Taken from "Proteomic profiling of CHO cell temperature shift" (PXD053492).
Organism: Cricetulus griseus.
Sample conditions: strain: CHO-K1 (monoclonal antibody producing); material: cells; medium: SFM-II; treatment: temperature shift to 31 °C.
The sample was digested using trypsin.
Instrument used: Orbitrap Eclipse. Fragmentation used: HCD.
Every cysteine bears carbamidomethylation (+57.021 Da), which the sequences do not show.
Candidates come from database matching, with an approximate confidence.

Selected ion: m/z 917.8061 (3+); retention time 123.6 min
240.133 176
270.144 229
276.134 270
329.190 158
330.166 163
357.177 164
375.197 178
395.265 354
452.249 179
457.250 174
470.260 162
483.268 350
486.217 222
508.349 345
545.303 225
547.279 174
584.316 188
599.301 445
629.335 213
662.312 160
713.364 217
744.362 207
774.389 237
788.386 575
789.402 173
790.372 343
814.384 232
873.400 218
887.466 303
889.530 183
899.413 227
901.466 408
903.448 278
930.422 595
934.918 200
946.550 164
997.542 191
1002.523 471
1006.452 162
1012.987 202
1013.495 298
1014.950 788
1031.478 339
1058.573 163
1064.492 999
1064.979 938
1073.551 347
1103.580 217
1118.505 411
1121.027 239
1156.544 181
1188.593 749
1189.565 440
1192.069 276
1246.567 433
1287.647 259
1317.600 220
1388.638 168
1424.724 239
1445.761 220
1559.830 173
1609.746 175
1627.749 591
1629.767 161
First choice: SSLESIPLALLPAAAAGASTGEDTAGAGPR
Chance of being right: 90%
Modified residues: none | Precursor error: -4.4 ppm | Explained intensity: 32% | Cleavages seen: 12 of 29 | Residues the ladder does not order: S1-L11, P12-A14, G17-A18, T24-A25, G26-A27, G28-R30
Assigned peaks: {"240.133": "PAA internal", "270.144": "b3-H2O", "329.190": "y3", "330.166": "SLE internal", "395.265": "IPLA internal", "457.250": "y5", "486.217": "b5-H2O", "508.349": "PLALL internal", "599.301": "b6-H2O", "629.335": "y7", "744.362": "y8", "814.384": "y19++", "873.400": "y9", "930.422": "y10", "1031.478": "y11", "1118.505": "y12", "1246.567": "y14", "1317.600": "y15", "1388.638": "y16", "1609.746": "y19-H2O", "1627.749": "y19"}
Probable co-eluting peptide: MKPEFEGAAEVLHGDADSSGVLAAVDATINEGLAER, 4+, precursor 918.20. Ions: y3 375.197, y5 545.303, y7 788.386, y8 901.466, y9 1002.523, y10 1073.551, y12 1287.647